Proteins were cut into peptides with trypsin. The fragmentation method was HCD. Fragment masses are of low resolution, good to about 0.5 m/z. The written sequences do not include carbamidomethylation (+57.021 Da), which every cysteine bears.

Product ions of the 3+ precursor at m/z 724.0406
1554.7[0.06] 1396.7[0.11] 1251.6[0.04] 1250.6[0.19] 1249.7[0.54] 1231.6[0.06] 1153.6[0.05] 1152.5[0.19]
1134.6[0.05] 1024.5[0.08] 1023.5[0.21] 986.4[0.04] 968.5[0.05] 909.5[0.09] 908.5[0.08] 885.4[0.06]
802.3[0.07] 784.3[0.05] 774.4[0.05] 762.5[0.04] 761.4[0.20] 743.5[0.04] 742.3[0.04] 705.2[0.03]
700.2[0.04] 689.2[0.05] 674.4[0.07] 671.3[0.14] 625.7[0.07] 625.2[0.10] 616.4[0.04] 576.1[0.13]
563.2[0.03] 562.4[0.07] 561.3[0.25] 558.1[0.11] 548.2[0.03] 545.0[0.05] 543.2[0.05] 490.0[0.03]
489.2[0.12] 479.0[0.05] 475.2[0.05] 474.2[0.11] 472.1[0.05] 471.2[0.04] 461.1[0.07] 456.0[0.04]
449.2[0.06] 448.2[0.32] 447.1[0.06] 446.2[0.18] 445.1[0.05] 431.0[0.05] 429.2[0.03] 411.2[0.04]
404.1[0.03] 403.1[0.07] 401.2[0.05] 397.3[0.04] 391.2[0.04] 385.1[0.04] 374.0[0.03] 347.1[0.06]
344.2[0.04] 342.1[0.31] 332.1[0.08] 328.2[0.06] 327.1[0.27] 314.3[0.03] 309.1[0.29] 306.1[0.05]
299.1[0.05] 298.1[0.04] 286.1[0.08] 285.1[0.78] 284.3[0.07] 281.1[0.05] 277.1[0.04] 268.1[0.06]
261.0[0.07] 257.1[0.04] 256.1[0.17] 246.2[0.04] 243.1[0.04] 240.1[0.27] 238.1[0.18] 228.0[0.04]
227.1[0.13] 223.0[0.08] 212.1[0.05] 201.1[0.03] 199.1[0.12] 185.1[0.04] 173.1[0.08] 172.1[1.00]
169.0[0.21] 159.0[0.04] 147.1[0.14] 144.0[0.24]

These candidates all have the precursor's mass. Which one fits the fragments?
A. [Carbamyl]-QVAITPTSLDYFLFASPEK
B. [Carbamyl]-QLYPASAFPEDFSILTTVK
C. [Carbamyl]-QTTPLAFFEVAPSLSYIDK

B, namely [Carbamyl]-QLYPASAFPEDFSILTTVK.

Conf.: good
Ion assignments:
- 144.0: a1
- 147.1: y1
- 172.1: b1
- 246.2: y2
- 268.1: b2-NH3
- 281.1: y5++
- 285.1: b2
- 448.2: y4 or b3
- 561.3: y5
- 562.4: y5 13C
- 625.2: y11++
- 674.4: y6
- 743.5: y7-H2O
- 761.4: y7
- 762.5: y7 13C
- 774.4: b7
- 908.5: y8
- 1023.5: y9
- 1024.5: y9 13C
- 1134.6: y10-H2O
- 1152.5: y10
- 1153.6: y10 13C
- 1231.6: y11-H2O
- 1249.7: y11
- 1250.6: y11 13C
- 1396.7: y12
- 1554.7: y14